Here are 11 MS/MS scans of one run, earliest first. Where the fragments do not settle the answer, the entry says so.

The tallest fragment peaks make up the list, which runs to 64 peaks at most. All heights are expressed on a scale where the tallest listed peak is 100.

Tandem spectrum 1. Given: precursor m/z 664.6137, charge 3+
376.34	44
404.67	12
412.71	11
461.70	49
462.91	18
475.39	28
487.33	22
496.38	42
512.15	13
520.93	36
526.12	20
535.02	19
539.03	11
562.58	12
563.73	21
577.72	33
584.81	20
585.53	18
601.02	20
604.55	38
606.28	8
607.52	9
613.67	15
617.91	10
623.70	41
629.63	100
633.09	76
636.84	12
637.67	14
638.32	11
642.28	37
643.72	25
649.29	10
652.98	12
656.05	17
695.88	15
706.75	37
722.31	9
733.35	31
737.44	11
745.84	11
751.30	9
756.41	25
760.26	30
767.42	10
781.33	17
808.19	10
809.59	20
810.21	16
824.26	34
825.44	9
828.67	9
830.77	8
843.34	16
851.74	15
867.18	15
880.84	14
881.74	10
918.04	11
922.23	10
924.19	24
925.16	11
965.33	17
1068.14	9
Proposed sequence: [TMT6plex]-MGGM[Dioxidation]EGPFGGGM[Oxidation]ENMGR (0.25); alternatively [TMT6plex]-M[Dioxidation]GGMEGPFGGGM[Oxidation]ENMGR (0.10); alternatively something else (0.65)
The site of the modification is ambiguous.
Annotation, assuming the first: 606.28: y5, 810.21: y7, 867.18: y8, 924.19: y9, 584.81: y11++, 638.32: b4, 767.42: b5, 824.26: b6, 535.02: b8++, 880.84: b15++, 825.44: b6 M+1, 925.16: y9 M+1

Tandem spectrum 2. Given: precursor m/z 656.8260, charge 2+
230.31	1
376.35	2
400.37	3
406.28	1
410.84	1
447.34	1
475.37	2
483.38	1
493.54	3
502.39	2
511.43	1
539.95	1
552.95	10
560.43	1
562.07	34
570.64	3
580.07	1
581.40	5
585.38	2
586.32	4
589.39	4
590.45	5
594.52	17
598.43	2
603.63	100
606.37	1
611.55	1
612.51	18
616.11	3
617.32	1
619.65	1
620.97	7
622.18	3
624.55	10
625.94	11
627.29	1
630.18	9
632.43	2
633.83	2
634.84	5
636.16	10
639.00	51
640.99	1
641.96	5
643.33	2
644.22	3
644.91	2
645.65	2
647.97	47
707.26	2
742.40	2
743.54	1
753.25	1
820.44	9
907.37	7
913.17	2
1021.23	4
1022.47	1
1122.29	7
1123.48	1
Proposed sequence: [TMT6plex]-AVC[Carbamidomethyl]M[Oxidation]LSNTTA (0.95)
Annotation: 913.17: y8, 400.37: b2, 707.26: b4, 820.44: b5, 907.37: b6, 1021.23: b7, 1122.29: b8, 647.97: parent-H2O++, 1123.48: b8 M+1

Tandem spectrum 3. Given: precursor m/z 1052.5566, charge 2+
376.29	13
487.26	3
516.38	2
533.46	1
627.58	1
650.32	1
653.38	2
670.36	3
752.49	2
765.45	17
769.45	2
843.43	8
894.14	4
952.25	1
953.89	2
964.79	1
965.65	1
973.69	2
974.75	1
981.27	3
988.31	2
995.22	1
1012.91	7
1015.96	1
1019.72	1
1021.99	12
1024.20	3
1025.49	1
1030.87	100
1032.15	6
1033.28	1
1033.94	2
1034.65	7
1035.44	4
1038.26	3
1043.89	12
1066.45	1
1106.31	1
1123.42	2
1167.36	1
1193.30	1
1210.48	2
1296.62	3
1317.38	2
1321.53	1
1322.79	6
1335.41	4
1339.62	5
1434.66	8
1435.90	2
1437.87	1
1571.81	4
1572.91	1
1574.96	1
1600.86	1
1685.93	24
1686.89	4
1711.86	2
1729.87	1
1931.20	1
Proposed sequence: [TMT6plex]-QEYDESGPSIVHR[Deamidated]K[TMT6plex] (0.90)
Annotation: 376.29: y1, 670.36: y3, 769.45: y4, 1339.62: y10, 487.26: b2, 765.45: b4, 894.14: b5, 981.27: b6, 1038.26: b7, 1335.41: b10, 1434.66: b11, 1571.81: b12, 653.38: y3-NH3, 1322.79: y10-NH3, 1572.91: b12 M+1

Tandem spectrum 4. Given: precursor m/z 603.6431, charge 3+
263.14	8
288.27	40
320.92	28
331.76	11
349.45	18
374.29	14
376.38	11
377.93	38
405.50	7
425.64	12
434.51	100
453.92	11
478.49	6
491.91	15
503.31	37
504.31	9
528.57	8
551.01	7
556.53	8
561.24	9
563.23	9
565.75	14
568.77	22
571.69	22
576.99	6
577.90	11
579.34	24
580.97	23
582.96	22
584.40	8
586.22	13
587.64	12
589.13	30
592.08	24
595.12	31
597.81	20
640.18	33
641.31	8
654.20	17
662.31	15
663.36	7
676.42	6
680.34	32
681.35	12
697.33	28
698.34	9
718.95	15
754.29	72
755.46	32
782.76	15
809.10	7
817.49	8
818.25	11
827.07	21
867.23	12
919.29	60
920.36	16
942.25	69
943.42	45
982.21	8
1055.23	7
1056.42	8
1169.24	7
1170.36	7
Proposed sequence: [TMT6plex]-TFTTFDLGGHEQAR (0.99)
Annotation: 374.29: y3, 503.31: y4, 640.18: y5, 697.33: y6, 754.29: y7, 377.93: y7++, 867.23: y8, 434.51: y8++, 491.91: y9++, 565.75: y10++, 579.34: b3, 680.34: b4, 942.25: b6, 528.57: b7++, 654.20: b10++, 782.76: b12++, 818.25: b13++, 561.24: b3-H2O, 662.31: b4-H2O, 597.81: parent-H2O+++, 504.31: y4 M+1, 641.31: y5 M+1, 663.36: b4-H2O M+1, 681.35: b4 M+1, 698.34: y6 M+1, 755.46: y7 M+1, 943.42: b6 M+1

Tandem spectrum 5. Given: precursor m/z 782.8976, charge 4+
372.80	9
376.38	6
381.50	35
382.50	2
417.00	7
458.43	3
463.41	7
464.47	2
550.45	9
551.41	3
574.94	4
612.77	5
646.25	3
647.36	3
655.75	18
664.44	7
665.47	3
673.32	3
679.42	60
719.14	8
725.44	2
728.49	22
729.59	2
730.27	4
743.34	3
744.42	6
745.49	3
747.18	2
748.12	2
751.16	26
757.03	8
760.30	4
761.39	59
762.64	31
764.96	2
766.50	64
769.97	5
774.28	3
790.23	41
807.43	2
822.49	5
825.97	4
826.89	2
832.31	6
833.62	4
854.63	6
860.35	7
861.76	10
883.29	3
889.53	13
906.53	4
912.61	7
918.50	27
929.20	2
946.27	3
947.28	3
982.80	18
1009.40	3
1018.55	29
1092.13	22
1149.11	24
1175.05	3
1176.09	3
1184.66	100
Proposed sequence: [TMT6plex]-LDGQ[Deamidated]TPHEEREEAIEAFNAPNSSK[TMT6plex] (0.60); alternatively [TMT6plex]-LDGQTPHEER[Deamidated]EEAIEAFNAPNSSK[TMT6plex] (0.25); alternatively something else (0.15)
The site of the modification is ambiguous.
Annotation, assuming the first: 376.38: y1, 463.41: y2, 550.45: y3, 664.44: y4, 761.39: y5, 381.50: y5++, 458.43: b2, 861.76: b13++, 918.50: b14++, 982.80: b15++, 655.75: b15+++, 1018.55: b16++, 679.42: b16+++, 1092.13: b17++, 1149.11: b18++, 766.50: b18+++, 1184.66: b19++, 790.23: b19+++, 889.53: b22+++, 728.49: b5-NH3 or b17+++, 464.47: y2 M+1, 551.41: y3 M+1, 665.47: y4 M+1

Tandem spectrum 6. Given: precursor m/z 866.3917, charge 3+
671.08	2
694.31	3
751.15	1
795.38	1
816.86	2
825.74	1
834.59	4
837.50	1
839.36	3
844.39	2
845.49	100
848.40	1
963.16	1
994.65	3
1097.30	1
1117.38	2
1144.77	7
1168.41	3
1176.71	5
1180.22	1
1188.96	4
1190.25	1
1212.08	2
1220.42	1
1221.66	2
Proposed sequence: [TMT6plex]-AFVHWYVGEGM[Oxidation]EEGEFSEAR, carrying a sodium ion in place of a proton (+21.982 Da) at an undetermined site (0.35); alternatively something else (0.65)
Annotation: 671.08: b9++, 1176.71: b18++

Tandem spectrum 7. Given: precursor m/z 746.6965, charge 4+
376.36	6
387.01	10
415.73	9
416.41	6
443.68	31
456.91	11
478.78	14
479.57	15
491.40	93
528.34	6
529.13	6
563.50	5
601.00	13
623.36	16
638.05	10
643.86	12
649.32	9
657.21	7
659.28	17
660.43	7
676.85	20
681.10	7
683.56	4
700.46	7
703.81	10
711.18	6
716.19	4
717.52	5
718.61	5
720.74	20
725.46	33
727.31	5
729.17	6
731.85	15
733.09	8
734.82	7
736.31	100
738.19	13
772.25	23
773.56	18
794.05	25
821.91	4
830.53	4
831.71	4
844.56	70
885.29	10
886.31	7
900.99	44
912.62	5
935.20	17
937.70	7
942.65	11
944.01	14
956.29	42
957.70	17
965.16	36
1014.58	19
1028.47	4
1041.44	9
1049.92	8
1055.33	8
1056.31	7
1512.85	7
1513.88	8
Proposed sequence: no reliable match

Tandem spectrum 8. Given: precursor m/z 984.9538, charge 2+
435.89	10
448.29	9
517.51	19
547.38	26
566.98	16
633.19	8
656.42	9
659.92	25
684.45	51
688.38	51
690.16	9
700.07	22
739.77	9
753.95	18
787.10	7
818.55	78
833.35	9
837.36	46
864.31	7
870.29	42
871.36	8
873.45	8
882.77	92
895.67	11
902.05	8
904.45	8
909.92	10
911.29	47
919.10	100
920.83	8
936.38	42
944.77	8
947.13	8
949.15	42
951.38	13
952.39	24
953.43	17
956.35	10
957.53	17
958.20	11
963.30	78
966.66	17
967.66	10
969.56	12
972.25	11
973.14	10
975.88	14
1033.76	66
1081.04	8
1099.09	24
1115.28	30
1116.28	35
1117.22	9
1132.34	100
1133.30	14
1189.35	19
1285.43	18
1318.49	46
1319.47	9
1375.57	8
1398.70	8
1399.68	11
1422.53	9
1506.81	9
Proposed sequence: [TMT6plex]-AFVHWYVGEGMEEGE (0.99)
Annotation: 837.36: y8, 936.38: y9, 1285.43: y11, 1422.53: y12, 448.29: b2, 547.38: b3, 684.45: b4, 870.29: b5, 1033.76: b6, 1132.34: b7, 566.98: b7++, 1318.49: b9, 659.92: b9++, 1375.57: b10, 688.38: b10++, 1506.81: b11, 753.95: b11++, 818.55: b12++, 882.77: b13++, 911.29: b14++, 633.19: y6-H2O, 656.42: a4, 975.88: parent-H2O++, 871.36: b5 M+1, 1133.30: b7 M+1, 1319.47: b9 M+1

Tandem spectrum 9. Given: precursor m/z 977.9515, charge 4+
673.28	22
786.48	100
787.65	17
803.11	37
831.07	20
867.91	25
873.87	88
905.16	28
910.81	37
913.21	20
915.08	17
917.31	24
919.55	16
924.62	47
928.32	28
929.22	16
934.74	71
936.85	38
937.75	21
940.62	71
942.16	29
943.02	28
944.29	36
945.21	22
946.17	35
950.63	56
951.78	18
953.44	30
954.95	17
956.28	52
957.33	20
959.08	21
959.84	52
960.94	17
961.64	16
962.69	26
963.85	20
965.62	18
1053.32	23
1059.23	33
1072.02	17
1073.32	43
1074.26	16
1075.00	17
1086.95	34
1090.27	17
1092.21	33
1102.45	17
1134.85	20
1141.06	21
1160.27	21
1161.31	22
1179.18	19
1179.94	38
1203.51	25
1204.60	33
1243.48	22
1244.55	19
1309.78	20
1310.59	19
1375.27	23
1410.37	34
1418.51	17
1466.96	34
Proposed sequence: [TMT6plex]-DNLTLWTSDM[Oxidation]QGDGEEQN[Ammonia-loss]K[TMT6plex]EALQDVEDENQ (0.10); alternatively [TMT6plex]-DNLTLWTSDM[Oxidation]QGDGEEQ[Ammonia-loss]NK[TMT6plex]EALQDVEDENQ (0.10); alternatively [TMT6plex]-DNLTLWTSDM[Oxidation]QGDGEEQNK[TMT6plex]EALQDVEDEN[Ammonia-loss]Q (0.05); alternatively something else (0.75)
The site of the modification is ambiguous.
Annotation, assuming the first: 1179.94: y19++, 1418.51: y23++, 673.28: b4, 786.48: b5, 954.95: b15++, 1466.96: b22++, 946.17: b15-H2O++, 1375.27: y22++ or b20++, 787.65: b5 M+1

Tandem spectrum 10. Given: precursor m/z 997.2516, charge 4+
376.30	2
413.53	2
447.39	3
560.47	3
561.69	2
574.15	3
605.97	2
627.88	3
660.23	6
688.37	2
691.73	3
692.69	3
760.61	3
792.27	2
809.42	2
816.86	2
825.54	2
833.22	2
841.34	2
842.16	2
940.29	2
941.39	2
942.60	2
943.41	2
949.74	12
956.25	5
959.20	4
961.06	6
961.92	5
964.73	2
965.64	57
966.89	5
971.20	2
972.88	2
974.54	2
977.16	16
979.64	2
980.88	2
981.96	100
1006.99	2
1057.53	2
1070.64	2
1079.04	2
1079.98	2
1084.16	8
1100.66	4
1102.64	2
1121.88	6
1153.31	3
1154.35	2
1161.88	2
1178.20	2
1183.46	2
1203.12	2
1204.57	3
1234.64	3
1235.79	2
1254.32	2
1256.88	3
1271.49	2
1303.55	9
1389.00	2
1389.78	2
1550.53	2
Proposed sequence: [TMT6plex]-M[Dioxidation]MVDK[TMT6plex]DGDVTVTNDGATILSMM[Oxidation]DVDHQIAK[TMT6plex] (0.15); alternatively [TMT6plex]-M[Dioxidation]MVDK[TMT6plex]DGDVTVTNDGATILSM[Oxidation]MDVDHQIAK[TMT6plex] (0.15); alternatively [TMT6plex]-MM[Dioxidation]VDK[TMT6plex]DGDVTVTNDGATILSMM[Oxidation]DVDHQIAK[TMT6plex] (0.05); alternatively something else (0.65)
The site of the modification is ambiguous.
Annotation, assuming the first: 447.39: y2, 560.47: y3, 688.37: y4, 760.61: y11++, 1153.31: y19++, 1389.00: y24++, 605.97: b6++, 1070.64: b16++

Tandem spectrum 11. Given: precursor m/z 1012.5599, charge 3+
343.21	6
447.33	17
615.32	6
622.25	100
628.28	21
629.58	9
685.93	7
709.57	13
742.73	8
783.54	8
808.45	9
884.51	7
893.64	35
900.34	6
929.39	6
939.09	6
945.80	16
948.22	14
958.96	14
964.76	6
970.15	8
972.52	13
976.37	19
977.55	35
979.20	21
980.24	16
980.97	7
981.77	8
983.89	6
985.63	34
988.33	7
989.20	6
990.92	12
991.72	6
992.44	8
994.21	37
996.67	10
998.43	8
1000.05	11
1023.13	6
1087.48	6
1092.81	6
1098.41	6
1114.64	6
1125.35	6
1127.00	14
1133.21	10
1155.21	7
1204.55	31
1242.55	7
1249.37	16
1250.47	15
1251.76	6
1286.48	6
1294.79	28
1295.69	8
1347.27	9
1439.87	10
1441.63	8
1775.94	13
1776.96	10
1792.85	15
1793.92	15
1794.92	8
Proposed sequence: [TMT6plex]-LIGDAAK[TMT6plex]NQVAM[Oxidation]NPTNTIFDAK[TMT6plex] (0.15); alternatively [TMT6plex]-LIGDAAK[TMT6plex]NQVAMNP[Oxidation]TNTIFDAK[TMT6plex] (0.10); alternatively something else (0.75)
The site of the modification is ambiguous.
Annotation, assuming the first: 447.33: y2, 709.57: y4, 1204.55: y18++, 1347.27: y21++, 343.21: b1, 628.28: b4, 1000.05: b15++, 1155.21: b18-H2O++

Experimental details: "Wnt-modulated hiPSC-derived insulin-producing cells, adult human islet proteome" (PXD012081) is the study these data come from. The biological material was derived from Homo sapiens. The study tests whether modulating Wnt signalling (WNT3A, WNT4, WNT5A, WNT5B, WNT5A plus WNT5B, or the tankyrase inhibitor G007-LK) helps hiPSC-derived stage 7 insulin-producing cells mature toward adult human islets. Cells from three hiPSC lines at stages S6, S7 day 7, S7 day 14 and Wnt-modulated S7 cells, together with pooled adult human islets, were compared by TMT 11-plex global proteomics. Each LC-MS run is one basic-pH fraction of a multiplexed pool, so each run holds all conditions. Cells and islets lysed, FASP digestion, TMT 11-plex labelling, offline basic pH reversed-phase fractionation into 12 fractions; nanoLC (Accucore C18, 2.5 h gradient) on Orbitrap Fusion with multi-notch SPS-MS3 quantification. Recorded for this sample: run type: fraction series; material: hiPSC-derived pancreatic endocrine cells and adult pancreatic islets (mixed in TMT pool); extract: basic pH reversed-phase peptide fraction. Protease used: trypsin. The peptide ions were fragmented by CID; the mass spectrometer was Orbitrap Fusion. Expect fragment mass errors of up to 0.5 m/z.